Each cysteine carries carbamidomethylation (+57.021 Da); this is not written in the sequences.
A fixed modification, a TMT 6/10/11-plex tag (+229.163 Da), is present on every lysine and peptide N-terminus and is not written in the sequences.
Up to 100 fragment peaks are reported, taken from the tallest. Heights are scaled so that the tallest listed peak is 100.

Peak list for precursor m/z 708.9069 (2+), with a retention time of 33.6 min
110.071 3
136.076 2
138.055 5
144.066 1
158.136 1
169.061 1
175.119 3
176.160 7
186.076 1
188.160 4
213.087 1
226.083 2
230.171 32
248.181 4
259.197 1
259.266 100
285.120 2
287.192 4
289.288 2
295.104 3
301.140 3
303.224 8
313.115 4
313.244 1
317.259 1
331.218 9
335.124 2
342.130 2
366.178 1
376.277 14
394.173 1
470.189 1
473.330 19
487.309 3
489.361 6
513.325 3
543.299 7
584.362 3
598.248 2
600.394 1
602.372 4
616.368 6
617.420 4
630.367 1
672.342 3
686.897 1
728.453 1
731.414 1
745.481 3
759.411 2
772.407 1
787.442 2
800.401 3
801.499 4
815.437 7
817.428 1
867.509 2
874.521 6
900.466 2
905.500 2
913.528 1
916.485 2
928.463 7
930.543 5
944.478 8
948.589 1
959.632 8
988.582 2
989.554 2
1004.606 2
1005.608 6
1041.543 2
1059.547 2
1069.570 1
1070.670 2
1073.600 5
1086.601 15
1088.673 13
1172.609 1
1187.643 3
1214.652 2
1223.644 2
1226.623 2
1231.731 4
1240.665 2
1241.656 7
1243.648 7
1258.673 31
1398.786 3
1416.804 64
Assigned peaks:
y1+ +K	376.277
y2+ +L	489.361
y3+ +Q	617.420
y4+ +Q	745.481
y5+ +E	874.521
y6+ +D	989.554
y7+ +P	1086.601
b1+ +T	331.218
b3+ +PD	543.299
b4+ +E	672.342
b5+ +Q	800.401
b6+ +Q	928.463
b7+ +L	1041.543
y3-NH3+	600.394
y4-NH3+	728.453
y7-NH3+	1069.570
a1+	303.224
a5+	772.407
a6+	900.466
whole tag	230.171
Best candidate: TPDEQQLK - 99%
Molecular formula: C56[13C]8H107N13[15N]2O20 | Calculated mass: 1415.8026 Da | Share of listed intensity explained: 24% | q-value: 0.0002 | Species: Bacillus subtilis | Precursor neutral mass: 1415.799 Da

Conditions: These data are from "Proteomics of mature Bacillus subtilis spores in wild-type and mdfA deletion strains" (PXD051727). The specimen is from Bacillus subtilis PY79. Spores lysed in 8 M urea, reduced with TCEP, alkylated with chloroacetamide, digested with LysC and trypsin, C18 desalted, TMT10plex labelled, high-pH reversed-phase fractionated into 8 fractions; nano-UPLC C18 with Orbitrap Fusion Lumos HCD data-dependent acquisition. Experimental condition: strain: PY79; material: mature spores; extract: high pH reversed-phase peptide fraction; fraction: 2. Proteolytic enzyme: trypsin.